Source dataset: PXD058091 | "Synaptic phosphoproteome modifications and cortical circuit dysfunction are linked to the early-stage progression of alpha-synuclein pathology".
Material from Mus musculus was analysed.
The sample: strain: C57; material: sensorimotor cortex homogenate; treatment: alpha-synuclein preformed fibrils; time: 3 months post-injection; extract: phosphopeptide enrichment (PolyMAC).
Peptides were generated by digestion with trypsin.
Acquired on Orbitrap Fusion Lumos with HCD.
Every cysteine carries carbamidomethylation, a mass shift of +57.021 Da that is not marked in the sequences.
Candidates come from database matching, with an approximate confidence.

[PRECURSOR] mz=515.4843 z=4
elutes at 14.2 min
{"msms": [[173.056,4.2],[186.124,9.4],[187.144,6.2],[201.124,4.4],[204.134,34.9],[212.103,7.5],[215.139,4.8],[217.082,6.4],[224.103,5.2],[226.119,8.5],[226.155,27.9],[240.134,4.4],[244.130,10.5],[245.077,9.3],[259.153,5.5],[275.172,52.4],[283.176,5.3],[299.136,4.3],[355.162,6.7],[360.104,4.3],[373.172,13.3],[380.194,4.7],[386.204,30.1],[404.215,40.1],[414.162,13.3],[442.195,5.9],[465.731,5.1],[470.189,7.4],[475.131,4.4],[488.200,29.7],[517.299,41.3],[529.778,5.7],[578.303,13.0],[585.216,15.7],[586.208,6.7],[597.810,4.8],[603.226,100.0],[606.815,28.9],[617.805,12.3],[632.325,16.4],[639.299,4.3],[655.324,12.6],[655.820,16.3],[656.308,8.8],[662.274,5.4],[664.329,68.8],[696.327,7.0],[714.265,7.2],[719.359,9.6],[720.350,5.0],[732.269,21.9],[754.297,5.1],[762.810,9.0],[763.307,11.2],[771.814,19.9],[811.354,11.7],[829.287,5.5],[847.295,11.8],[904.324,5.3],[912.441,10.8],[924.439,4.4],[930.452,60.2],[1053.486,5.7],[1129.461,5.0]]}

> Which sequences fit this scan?
KDEDDEN(deam)GPKPNSDLEAGK (prob. 99%)

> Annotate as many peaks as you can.
- 204.134: y2
- 275.172: y3
- 404.215: y4
- 517.299: y5
- 259.153: y5^2
- 632.325: y6
- 719.359: y7
- 930.452: y9
- 465.731: y9^2
- 529.778: y10^2
- 578.303: y11^2
- 606.815: y12^2
- 664.329: y13^2
- 244.130: b2
- 373.172: b3
- 488.200: b4
- 603.226: b5
- 732.269: b6
- 847.295: b7
- 904.324: b8
- 1129.461: b10
- 771.814: b14^2
- 186.124: y2-H2O
- 386.204: y4-H2O
- 912.441: y9-H2O
- 597.810: y12-H2O^2
- 655.324: y13-H2O^2
- 655.820: y13-NH3^2
- 226.119: b2-H2O
- 355.162: b3-H2O
- 470.189: b4-H2O
- 585.216: b5-H2O
- 714.265: b6-H2O
- 829.287: b7-H2O
- 662.274: b12-NH3^2
- 762.810: b14-H2O^2
- 763.307: b14-NH3^2
- 173.056: internal N(deam)G
- 212.103: internal PN
- 217.082: internal DE-CO
- 226.155: internal PK
- 245.077: internal DE
- 283.176: internal GPK
- 299.136: internal PNS
- 360.104: internal DED
- 414.162: internal PNSD
- 475.131: internal DEDD

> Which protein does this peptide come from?
Sodium channel protein type 2 subunit alpha (Scn2a, B1AWN6), residues 42 to 60.

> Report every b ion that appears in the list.
b2, b3, b4, b5, b6, b7, b8, b10 and b14.

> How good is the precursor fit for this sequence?
The calculated m/z is 515.4829, so the error is +2.7 ppm.